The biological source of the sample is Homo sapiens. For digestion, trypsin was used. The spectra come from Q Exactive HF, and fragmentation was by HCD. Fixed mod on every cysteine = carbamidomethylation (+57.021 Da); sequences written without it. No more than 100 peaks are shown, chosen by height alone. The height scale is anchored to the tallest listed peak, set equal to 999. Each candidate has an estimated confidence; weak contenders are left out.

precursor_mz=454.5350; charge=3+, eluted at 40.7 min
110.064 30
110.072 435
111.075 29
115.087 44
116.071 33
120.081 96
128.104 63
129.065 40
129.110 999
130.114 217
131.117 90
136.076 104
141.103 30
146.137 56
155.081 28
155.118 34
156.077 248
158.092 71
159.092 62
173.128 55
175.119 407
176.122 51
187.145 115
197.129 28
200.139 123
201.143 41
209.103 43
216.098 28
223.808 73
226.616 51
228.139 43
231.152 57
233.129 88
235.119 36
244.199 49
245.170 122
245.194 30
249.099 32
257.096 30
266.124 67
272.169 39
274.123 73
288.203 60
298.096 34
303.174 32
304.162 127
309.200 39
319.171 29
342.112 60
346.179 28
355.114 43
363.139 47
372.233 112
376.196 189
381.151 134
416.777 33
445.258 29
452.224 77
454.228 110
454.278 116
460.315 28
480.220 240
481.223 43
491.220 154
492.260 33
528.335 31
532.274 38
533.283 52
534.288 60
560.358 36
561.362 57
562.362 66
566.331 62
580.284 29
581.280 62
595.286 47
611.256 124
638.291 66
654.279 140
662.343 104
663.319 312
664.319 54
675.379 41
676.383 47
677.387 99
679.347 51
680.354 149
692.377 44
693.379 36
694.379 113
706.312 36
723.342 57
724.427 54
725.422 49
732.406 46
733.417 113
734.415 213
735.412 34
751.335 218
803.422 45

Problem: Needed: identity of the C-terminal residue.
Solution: R, that is, arginine.

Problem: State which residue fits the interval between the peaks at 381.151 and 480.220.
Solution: The gap amounts to 99.069; the matching residue is valine (V) at residue mass 99.068.

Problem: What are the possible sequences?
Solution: HQDVMPYDSNR
Estimated confidence: firm

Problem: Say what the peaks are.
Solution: 110.072 [immonium H] | 111.075 [immonium H iso1] | 136.076 [immonium Y] | 158.092 [y1-NH3] | 175.119 [y1] | 176.122 [y1 iso1] | 249.099 [b2-NH3] | 266.124 [b2] | 363.139 [b3-H2O] | 376.196 [y3] | 381.151 [b3] | 452.224 [a4] | 480.220 [b4] | 481.223 [b4 iso1] | 491.220 [y4] | 611.256 [b5] | 654.279 [y5] | 751.335 [y6]

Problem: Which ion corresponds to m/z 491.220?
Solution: The ion y4 accounts for m/z 491.220: the last 4 residues (DSNR), charge 1+.

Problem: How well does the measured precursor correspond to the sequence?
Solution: Calc. m/z 454.5349, error +0.1 ppm.